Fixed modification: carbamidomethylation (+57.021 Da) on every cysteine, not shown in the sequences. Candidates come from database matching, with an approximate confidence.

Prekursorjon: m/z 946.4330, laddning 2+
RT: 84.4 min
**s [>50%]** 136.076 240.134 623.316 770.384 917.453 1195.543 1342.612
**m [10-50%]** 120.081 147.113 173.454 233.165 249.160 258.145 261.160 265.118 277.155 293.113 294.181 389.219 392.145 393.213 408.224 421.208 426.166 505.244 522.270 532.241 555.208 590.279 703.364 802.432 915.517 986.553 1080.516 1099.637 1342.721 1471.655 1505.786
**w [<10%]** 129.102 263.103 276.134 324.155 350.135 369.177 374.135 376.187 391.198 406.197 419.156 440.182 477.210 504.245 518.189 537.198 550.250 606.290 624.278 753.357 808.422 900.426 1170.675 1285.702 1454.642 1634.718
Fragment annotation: [(147.113, "y1"), (294.181, "y2"), (408.224, "y3"), (522.270, "y4"), (623.316, "y5"), (770.384, "y6"), (917.453, "y7"), (1080.516, "y8"), (1195.543, "y9"), (1342.612, "y10"), (1471.655, "y11"), (1634.718, "y12"), (258.145, "b3"), (421.208, "b4"), (550.250, "b5"), (129.102, "y1-H2O"), (277.155, "y2-NH3"), (391.198, "y3-NH3"), (505.244, "y4-NH3"), (606.290, "y5-NH3"), (753.357, "y6-NH3"), (900.426, "y7-NH3"), (240.134, "b3-H2O"), (532.241, "b5-H2O"), (393.213, "a4"), (263.103, "internal FD"), (265.118, "internal YE-CO"), (293.113, "internal YE"), (374.135, "internal EFD-H2O"), (392.145, "internal EFD"), (406.197, "internal LYE"), (426.166, "internal FDY"), (440.182, "internal YEF"), (477.210, "internal FTNN"), (555.208, "internal YEFD"), (120.081, "imm. F"), (136.076, "imm. Y")]
Rank 1: GSLYEFDYFFTNNFK
ID confidence: 99%
Competing matches: -
Elemental formula: C92H118N18O26 | Theoretical neutral mass: 1890.8465 Da | Mass error: +2.6 ppm | Explained intensity: 76% | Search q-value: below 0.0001 | Source protein: Bifunctional purine biosynthesis protein PurH (purH, A0AA86AM24) | Position in protein: 218-232 | Organism: Sulfurospirillum multivorans | Neutral mass: 1890.851 Da | Order taken from the database: G1-L3

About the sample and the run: The study covers Sulfurospirillum multivorans and Sulfurospirillum cavolei NBRC 109482. Sample conditions: material: cells; extract: crude extract, short SDS gel cleanup. Cleavage enzyme: trypsin. MS/MS on Orbitrap Fusion, fragmentation by HCD.